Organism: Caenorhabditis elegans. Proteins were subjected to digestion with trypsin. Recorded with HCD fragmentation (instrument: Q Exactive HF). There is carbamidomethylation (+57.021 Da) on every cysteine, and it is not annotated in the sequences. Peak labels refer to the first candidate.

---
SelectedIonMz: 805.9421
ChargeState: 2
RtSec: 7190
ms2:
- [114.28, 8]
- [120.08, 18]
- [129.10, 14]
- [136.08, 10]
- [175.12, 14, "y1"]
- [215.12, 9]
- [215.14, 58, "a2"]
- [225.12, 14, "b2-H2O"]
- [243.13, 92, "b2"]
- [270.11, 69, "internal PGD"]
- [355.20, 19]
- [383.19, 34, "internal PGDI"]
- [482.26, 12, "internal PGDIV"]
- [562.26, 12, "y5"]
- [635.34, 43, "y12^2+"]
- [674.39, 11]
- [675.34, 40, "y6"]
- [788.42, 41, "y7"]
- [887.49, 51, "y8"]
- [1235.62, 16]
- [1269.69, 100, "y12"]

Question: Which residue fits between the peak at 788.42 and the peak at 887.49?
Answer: Subtraction gives 99.07, which matches the residue mass of valine (V) (99.07).

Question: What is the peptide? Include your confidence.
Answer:
1) ELVPGDIVLLNTGDR - 0.99